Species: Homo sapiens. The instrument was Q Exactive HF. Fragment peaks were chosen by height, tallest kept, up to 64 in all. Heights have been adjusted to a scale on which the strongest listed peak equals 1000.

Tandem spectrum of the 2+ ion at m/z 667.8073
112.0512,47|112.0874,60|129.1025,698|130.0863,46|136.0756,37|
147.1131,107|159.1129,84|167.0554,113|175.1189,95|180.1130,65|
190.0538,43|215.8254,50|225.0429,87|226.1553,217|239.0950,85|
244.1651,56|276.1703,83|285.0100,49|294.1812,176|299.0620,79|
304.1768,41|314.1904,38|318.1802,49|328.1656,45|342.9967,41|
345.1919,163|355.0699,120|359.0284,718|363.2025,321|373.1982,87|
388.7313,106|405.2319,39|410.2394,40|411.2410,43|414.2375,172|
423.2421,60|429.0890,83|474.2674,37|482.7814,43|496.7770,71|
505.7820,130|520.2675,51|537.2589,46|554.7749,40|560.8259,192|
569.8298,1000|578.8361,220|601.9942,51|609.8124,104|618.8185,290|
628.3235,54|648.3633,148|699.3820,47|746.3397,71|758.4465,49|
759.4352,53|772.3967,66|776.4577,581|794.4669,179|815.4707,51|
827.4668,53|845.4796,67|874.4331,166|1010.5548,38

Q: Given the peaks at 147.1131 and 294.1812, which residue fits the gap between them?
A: The difference is 147.0681, which corresponds to phenylalanine (F), residue mass 147.0684.

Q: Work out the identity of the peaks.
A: imm. R-17 = 112.0874, y1-18 = 129.1025, y1-17 = 130.0863, y1 = 147.1131, y2-18 = 276.1703, y2 = 294.1812, b2 = 304.1768, y3-98 = 363.2025, b3-98 = 373.1982, b6-98^2 = 388.7313, b4-98 = 520.2675, precursor-98^2 = 618.8185, b5-98 = 648.3633, b5 = 746.3397, b6-98 = 776.4577, b6 = 874.4331

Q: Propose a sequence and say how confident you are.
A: RFS[Phospho]FKKS[Phospho]FK
Match confidence: 99%